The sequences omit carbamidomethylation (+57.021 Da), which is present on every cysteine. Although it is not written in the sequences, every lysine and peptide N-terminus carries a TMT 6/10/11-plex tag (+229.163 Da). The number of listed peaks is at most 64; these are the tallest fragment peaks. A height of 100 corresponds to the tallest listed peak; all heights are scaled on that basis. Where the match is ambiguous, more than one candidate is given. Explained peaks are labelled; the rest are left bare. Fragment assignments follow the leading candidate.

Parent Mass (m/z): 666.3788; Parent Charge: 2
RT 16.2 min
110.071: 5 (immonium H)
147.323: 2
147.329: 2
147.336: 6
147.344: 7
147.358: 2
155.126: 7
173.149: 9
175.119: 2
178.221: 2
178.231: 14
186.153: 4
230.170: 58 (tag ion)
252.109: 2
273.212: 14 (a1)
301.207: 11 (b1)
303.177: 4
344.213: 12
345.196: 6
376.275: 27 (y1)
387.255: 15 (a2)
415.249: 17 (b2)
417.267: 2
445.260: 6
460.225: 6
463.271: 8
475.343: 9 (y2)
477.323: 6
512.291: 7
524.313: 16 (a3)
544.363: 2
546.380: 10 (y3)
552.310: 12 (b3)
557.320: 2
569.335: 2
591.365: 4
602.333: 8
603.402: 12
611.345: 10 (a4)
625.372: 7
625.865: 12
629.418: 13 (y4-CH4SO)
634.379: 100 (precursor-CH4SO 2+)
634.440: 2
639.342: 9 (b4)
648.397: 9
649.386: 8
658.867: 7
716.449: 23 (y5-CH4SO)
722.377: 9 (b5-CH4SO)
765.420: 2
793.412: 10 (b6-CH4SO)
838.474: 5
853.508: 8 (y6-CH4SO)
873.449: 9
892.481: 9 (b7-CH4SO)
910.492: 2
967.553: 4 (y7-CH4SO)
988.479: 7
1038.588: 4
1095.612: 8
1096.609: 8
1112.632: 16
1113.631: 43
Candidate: ANHSM[Oxidation]AVK 99%
Monoisotopic mass: 1330.7433 Da | Intensity explained: 57% | Residues the ladder does not order: none

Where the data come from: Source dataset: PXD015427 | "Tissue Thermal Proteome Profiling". Sample species: Rattus norvegicus. Peptides were generated by digestion with trypsin. Which instrument and fragmentation? Q Exactive and HCD.